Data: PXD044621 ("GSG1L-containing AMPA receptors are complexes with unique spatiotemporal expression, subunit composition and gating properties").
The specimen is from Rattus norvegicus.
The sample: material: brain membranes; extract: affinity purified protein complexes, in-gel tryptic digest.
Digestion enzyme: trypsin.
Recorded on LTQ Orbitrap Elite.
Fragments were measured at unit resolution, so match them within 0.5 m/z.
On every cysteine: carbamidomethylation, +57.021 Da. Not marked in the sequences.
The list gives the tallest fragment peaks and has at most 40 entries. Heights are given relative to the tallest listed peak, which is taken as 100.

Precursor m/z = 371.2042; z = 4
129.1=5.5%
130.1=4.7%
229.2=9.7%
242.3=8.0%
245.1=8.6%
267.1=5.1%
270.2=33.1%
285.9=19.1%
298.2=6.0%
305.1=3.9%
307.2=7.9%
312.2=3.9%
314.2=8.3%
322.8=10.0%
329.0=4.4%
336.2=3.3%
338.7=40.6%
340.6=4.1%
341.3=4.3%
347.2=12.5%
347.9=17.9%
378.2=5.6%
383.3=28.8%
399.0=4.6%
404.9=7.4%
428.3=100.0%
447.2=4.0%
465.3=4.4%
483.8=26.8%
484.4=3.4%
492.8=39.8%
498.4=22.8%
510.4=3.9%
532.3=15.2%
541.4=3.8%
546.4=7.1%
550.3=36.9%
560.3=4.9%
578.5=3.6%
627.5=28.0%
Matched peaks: 347.2 = y3, 428.3 = y7^2, 285.9 = y7^3, 492.8 = y8^2, 550.3 = y9^2, 270.2 = b2, 383.3 = b3, 498.4 = b4, 627.5 = b5, 314.2 = b5^2, 483.8 = y8-H2O^2
Proposed peptide: RILDEIEEHSIK (confidence 99%)
Mods: none
Formula: C64H108N18O22
Calculated monoisotopic mass: 1480.7886 Da
Precursor mass error: -0.6 ppm